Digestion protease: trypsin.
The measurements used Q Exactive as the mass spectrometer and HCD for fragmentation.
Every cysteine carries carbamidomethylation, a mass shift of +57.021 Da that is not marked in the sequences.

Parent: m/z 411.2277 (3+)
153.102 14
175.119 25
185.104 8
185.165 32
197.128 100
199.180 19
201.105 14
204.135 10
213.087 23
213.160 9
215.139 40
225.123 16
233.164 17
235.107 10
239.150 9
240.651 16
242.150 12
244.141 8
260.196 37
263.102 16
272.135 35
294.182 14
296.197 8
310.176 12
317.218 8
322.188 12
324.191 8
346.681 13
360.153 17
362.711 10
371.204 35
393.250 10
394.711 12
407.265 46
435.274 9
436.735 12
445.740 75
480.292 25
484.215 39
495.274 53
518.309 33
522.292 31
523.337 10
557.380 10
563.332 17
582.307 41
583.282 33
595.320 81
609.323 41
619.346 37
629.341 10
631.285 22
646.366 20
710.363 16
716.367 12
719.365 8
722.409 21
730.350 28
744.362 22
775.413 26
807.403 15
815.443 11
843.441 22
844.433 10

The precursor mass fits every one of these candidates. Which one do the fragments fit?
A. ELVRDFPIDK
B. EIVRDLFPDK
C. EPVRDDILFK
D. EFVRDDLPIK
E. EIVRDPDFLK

EIVRDPDFLK, listed as E.

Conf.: 99%
Identified fragments: 204.135: y(3) 2+ | 215.139: a(2) | 225.123: b(2)-H2O | 240.651: b(4)-H2O 2+ | 260.196: y(2) | 310.176: y(5) 2+ | 324.191: b(3)-H2O | 360.153: int(PDF) | 371.204: int(VRD) | 407.265: y(3) | 436.735: y(7)-H2O 2+ | 445.740: y(7) 2+ | 480.292: b(4)-H2O | 484.215: int(RDPD) | 495.274: y(8) 2+ | 522.292: y(4) | 595.320: b(5)-H2O | 619.346: y(5) | 716.367: y(6)-H2O | 807.403: b(7)-H2O